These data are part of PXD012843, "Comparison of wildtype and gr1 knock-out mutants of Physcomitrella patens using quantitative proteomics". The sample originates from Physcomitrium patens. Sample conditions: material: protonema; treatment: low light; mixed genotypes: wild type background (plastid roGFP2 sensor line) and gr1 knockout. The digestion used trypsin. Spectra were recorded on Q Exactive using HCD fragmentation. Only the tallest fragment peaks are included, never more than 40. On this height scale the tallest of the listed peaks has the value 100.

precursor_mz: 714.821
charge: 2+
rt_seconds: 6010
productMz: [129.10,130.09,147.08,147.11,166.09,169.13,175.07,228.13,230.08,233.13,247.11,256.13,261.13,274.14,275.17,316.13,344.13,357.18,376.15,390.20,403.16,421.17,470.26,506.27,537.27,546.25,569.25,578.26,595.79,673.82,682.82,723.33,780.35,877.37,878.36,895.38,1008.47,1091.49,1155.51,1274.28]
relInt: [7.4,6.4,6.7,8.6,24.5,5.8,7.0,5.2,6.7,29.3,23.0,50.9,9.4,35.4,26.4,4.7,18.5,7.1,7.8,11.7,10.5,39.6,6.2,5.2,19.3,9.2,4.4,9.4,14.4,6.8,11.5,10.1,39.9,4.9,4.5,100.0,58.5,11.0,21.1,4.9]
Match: SSVM(ox)IDGGEFDGAK (99%)
PTMs: oxidation on M4 | Elemental formula: C59H93N15O24S | Share of listed intensity explained: 85% | Cleavages seen: 10 of 13 | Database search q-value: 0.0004 | Neutral mass: 1427.627 Da | Residues the ladder does not order: G8-E9, G12-A13
Fragment annotation:
129.10	y1-H2O
130.09	y1-NH3
147.08	a2
147.11	y1
175.07	b2
233.13	internal M(ox)I-CO
247.11	internal VM(ox)
256.13	b3-H2O
261.13	internal M(ox)I
274.14	b3
275.17	y3
357.18	b4-CH4SO
376.15	internal M(ox)ID
390.20	y4
403.16	b4-H2O
421.17	b4
537.27	y5
546.25	y11-CH4SO²⁺
569.25	y11-H2O²⁺
578.26	y11²⁺
682.82	precursor-CH4SO²⁺
723.33	y7
780.35	y8
877.37	y9-H2O
878.36	y9-NH3
895.38	y9
1008.47	y10
1091.49	y11-CH4SO
1155.51	y11